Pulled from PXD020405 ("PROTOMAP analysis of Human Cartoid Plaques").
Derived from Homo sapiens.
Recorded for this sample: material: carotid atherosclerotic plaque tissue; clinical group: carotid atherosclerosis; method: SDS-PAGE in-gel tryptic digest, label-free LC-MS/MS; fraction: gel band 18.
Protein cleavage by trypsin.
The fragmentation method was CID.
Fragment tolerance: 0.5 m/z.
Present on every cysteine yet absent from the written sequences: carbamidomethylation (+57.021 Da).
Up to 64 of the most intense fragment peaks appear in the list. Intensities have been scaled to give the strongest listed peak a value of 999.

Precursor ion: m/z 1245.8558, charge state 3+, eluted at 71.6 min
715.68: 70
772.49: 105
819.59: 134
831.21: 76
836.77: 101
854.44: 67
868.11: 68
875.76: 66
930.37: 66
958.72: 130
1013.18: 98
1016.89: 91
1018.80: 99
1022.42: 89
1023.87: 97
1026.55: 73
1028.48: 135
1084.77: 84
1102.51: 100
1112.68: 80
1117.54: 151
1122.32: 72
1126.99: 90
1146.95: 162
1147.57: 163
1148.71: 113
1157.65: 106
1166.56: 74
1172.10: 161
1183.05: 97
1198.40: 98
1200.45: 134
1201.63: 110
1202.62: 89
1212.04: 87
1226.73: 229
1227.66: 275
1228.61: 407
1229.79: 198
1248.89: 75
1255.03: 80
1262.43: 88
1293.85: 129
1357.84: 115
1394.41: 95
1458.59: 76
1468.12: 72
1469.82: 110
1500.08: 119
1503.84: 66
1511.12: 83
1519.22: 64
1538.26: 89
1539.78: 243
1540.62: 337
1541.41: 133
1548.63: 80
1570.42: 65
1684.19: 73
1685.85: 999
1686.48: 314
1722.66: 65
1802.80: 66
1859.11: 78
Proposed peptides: no peptide assigned
Observed mass: 3734.546 Da